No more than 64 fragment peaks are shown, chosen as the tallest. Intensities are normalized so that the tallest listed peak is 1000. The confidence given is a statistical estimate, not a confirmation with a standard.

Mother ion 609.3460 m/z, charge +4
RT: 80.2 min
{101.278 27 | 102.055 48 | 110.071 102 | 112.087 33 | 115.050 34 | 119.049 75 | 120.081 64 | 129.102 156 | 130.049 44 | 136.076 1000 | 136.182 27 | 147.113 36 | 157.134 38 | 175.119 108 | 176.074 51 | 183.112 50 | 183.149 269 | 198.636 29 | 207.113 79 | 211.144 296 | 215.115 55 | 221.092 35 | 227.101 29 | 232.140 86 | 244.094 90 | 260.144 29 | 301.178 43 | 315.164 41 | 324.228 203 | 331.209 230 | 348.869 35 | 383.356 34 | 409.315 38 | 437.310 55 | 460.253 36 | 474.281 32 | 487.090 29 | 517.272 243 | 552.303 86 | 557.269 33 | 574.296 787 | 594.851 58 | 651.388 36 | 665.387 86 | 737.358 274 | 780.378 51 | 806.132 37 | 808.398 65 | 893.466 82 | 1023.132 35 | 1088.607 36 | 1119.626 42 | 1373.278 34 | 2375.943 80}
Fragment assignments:
808.398	y8
211.144	b2 +LP
324.228	b3 +I
437.310	b4 +L
183.149	a2
409.315	a4
244.094	GGE internal
102.055	E immonium
110.071	H immonium
112.087	R-17 immonium
136.076	Y immonium
Top hit: LPILGICLGHQLIALAYGGEVGRA (60%); else other (40%)
Measured neutral mass: 2433.355 Da

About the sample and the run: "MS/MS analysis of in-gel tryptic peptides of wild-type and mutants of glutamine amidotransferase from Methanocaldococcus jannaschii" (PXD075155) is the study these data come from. Sample source (organism): Methanocaldococcus jannaschii. Experimental condition: material: purified recombinant glutamine amidotransferase, in-gel tryptic peptides; genotype: D110N substitution. The proteins underwent trypsin digestion. The measurements were made on Q Exactive HF.